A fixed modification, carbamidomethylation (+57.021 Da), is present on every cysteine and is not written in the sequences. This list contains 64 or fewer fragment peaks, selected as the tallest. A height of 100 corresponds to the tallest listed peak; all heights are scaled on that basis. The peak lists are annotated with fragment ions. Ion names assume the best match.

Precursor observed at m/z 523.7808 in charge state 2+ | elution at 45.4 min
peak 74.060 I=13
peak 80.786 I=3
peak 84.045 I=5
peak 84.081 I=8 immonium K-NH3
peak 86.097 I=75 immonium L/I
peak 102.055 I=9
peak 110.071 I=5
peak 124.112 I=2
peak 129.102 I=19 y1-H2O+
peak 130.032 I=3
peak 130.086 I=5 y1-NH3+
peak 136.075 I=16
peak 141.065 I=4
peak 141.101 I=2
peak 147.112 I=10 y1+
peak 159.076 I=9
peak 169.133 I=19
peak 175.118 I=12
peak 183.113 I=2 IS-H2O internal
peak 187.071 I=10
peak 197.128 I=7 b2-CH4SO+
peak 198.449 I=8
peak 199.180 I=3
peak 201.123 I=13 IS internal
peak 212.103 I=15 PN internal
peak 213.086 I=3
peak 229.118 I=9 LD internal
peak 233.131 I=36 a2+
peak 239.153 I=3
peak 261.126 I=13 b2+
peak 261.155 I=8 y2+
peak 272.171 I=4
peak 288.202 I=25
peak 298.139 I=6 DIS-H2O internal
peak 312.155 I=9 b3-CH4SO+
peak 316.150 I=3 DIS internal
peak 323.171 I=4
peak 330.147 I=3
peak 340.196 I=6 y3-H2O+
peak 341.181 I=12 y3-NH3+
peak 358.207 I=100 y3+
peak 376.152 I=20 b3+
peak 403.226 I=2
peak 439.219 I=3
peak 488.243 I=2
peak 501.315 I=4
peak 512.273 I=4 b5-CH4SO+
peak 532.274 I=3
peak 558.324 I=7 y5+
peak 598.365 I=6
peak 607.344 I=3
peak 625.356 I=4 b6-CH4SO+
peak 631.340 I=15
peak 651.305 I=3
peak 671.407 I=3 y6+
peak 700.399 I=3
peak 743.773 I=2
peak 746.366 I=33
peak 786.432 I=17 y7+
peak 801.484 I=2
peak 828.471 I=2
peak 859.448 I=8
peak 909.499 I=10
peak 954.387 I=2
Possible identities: {"M(ox)LDISIPNK": "99%"}
Chemical formula: C45H79N11O15S | Theoretical neutral mass: 1045.5478 Da | Precursor mass error: -0.7 ppm | Matched intensity: 60% | Backbone bonds with an ion: 6 of 8
Further peaks fit a co-eluting peptide: GEIDVEDLR, 2+, precursor 523.26. Ions: y1+ 175.12, b2+ 187.07, y2+ 288.20, y3+ 403.23, y4+ 532.27, y5+ 631.34, y6+ 746.37, y7+ 859.45

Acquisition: Origin (species): Schistosoma mansoni. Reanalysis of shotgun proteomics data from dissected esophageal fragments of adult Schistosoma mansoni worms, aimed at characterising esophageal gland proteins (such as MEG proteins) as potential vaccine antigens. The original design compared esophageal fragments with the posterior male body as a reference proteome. The sample: material: esophageal fragment of adult worm; time: adult, 45 days after mouse infection. Proteins were proteolysed with trypsin. Acquisition instrument: Q Exactive HF.